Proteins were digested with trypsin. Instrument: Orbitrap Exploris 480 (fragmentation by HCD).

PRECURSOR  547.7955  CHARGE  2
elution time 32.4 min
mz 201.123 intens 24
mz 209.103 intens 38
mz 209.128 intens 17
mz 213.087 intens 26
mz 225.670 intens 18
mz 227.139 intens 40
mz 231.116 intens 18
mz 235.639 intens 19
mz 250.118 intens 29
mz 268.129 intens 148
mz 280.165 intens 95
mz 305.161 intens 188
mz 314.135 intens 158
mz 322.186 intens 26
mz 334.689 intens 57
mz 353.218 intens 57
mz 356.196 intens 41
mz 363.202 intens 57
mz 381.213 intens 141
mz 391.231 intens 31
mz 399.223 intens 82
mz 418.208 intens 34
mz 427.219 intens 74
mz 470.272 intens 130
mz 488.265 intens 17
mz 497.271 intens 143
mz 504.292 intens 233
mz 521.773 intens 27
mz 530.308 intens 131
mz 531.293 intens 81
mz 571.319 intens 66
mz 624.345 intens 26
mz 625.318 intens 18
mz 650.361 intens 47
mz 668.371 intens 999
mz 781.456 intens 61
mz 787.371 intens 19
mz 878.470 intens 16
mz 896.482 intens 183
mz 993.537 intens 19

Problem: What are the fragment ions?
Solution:
* 668.371 = y6
* 896.482 = y8
* 314.135 = b3
* 497.271 = y9^2+
* 470.272 = y4
* 399.223 = a4
* 427.219 = b4
* 571.319 = y5
* 781.456 = y7
* 334.689 = y6^2+
* 650.361 = y6-H2O
* 356.196 = y3-NH3
* 391.231 = y7^2+
* 213.087 = int(PS(fo))
* 993.537 = y9
* 625.318 = b6
* 488.265 = y9-H2O^2+
* 878.470 = y8-H2O

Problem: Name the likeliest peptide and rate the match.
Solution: TPS(fo)LPTPPTR 90%

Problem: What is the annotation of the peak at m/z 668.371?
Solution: What appears at m/z 668.371 is y6, namely the last 6 residues (PTPPTR), charge 1+.

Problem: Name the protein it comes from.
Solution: Microtubule-associated protein tau (MAPT, P10636), residues 529 to 538.

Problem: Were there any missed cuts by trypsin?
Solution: No site was missed.